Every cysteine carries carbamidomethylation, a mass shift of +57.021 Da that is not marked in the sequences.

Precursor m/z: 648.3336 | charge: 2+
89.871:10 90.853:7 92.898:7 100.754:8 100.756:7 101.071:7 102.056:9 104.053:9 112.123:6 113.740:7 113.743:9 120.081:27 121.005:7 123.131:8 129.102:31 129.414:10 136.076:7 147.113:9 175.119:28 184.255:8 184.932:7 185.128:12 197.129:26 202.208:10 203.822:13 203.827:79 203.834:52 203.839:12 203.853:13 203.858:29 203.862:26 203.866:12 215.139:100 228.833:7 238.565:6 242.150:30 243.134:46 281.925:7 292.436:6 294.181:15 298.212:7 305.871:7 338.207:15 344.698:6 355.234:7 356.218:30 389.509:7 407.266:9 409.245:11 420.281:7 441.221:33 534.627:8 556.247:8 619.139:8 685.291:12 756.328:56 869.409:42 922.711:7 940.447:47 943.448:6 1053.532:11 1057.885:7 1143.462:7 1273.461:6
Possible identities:
1. EILALAEDHER - almost certain, 99%
Mods: none; Mass error: +0.7 ppm; Measured neutral mass: 1294.653 Da; Residues whose order the peaks leave open: E1-I2, H9-E10
Labelled peaks:
89.871 10 unassigned
90.853 7 unassigned
92.898 7 unassigned
100.754 8 unassigned
100.756 7 unassigned
101.071 7 unassigned
102.056 9 a1
104.053 9 unassigned
112.123 6 unassigned
113.740 7 unassigned
113.743 9 unassigned
120.081 27 unassigned
121.005 7 unassigned
123.131 8 unassigned
129.102 31 unassigned
129.414 10 unassigned
136.076 7 unassigned
147.113 9 unassigned
175.119 28 y1
184.255 8 unassigned
184.932 7 unassigned
185.128 12 int. LA
197.129 26 unassigned
202.208 10 unassigned
203.822 13 unassigned
203.827 79 unassigned
203.834 52 unassigned
203.839 12 unassigned
203.853 13 unassigned
203.858 29 unassigned
203.862 26 unassigned
203.866 12 unassigned
215.139 100 a2
228.833 7 unassigned
238.565 6 unassigned
242.150 30 unassigned
243.134 46 b2
281.925 7 unassigned
292.436 6 unassigned
294.181 15 unassigned
298.212 7 int. ILA
305.871 7 unassigned
338.207 15 b3-H2O
344.698 6 unassigned
355.234 7 unassigned
356.218 30 b3
389.509 7 unassigned
407.266 9 unassigned
409.245 11 b4-H2O
420.281 7 unassigned
441.221 33 y3
534.627 8 unassigned
556.247 8 y4
619.139 8 unassigned
685.291 12 y5
756.328 56 y6
869.409 42 y7
922.711 7 unassigned
940.447 47 y8
943.448 6 unassigned
1053.532 11 y9
1057.885 7 unassigned
1143.462 7 unassigned
1273.461 6 unassigned

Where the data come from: Digestion: trypsin. The peptides were measured on Q Exactive.